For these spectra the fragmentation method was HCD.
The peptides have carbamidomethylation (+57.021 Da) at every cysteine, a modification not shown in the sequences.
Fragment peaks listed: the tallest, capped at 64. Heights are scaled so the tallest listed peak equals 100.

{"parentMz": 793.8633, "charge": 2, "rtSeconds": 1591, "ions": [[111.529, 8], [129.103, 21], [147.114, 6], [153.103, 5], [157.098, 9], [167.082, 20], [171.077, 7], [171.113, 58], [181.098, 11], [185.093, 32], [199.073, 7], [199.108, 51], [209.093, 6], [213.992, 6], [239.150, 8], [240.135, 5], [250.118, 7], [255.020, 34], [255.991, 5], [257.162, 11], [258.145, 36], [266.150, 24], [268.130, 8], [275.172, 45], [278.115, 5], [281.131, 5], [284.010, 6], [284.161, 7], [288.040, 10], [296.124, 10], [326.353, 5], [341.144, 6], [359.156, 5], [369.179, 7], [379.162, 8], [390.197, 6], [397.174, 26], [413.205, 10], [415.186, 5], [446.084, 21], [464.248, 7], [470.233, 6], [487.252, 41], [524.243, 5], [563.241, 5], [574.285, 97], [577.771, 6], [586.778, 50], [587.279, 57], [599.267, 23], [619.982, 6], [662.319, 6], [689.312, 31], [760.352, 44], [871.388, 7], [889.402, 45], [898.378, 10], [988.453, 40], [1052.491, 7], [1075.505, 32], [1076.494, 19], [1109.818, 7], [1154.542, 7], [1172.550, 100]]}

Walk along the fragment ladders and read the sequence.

For precursor m/z 793.8633 and charge 2+: neutral mass 1585.712 Da.

Take water plus a proton (19.018) as the start and read the y series from the C-terminus:
y1 147.114: +128.096 = K
y2 275.172: +128.058 = Q
y3 390.197: +115.025 = D
y4 487.252: +97.055 = P
y5 574.285: +87.033 = S
y6 689.312: +115.027 = D
y7 760.352: +71.040 = A
y8 889.402: +129.050 = E
y9 988.453: +99.051 = V
y10 1075.505: +87.052 = S
y11 1172.550: +97.045 = P
Gap from the last y ion to MH+: 414.17 = a stretch that the mass alone does not identify

We read the b series from the N-terminus, starting from a proton (1.007):
b ion 415.186: +414.179 = a stretch that the mass alone does not identify
b ion 599.267: +184.081 = maybe P + S; order not shown

Combined: [414.179 Da]PSVEADSPDQK. These steps give only the mass of each gap.

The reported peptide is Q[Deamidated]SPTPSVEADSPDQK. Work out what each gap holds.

414.179 Da is Q[Deamidated]SPT, whose residues add up to 414.175.
The whole peptide comes to 1585.711 Da, against 1585.712 measured.

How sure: 0.99
Peak assignments: 129.103 y1-H2O+, 147.114 y1+, 157.098 SP-CO internal, 167.082 SP-H2O internal, 171.113 PT-CO internal, 181.098 PT-H2O internal, 185.093 SP internal, 199.073 b2-H2O+, 199.108 PT internal, 257.162 y2-H2O+, 258.145 y2-NH3+, 266.150 PSV-H2O internal, 275.172 y2+, 284.161 PSV internal, 296.124 b3-H2O+, 341.144 PDQ internal, 390.197 y3+, 397.174 b4-H2O+, 413.205 PSVE internal, 415.186 b4+, 470.233 y4-NH3+, 487.252 y4+, 574.285 y5+, 577.771 y11-H2O++, 586.778 y11++, 587.279 y11++ iso1, 599.267 b6+, 689.312 y6+, 760.352 y7+, 871.388 y8-H2O+, 889.402 y8+, 988.453 y9+, 1075.505 y10+, 1154.542 y11-H2O+, 1172.550 y11+